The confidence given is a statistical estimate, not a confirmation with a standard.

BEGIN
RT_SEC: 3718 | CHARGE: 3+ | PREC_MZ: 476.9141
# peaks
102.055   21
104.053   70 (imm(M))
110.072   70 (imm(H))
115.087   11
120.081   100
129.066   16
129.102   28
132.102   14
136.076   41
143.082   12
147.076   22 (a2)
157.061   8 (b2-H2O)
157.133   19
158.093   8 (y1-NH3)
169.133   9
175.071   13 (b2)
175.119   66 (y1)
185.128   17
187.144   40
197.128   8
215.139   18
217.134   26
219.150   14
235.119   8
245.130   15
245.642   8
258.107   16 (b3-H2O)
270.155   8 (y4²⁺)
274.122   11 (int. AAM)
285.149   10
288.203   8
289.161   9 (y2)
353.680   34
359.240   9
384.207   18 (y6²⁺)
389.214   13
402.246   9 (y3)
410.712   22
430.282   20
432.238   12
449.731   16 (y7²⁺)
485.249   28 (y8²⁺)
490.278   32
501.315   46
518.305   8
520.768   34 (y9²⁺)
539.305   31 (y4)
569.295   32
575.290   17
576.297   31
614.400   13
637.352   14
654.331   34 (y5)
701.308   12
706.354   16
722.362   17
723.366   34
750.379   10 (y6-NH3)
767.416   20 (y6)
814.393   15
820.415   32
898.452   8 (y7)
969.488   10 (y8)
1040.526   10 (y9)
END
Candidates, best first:
#1 SSTLAAMIDHINR (99%)
Mass error: +1.0 ppm | Intensity explained: 38% | Backbone bonds with an ion: 10 of 12 | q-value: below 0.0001 | Order taken from the database: T3-L4

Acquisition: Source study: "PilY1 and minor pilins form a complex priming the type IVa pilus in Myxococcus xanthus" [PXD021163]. The sample was taken from Myxococcus xanthus DK 1622. Recorded for this sample: strain: DK1622 derivative. The protein sample was treated with trypsin for digestion. The mass spectrometer was Q Exactive.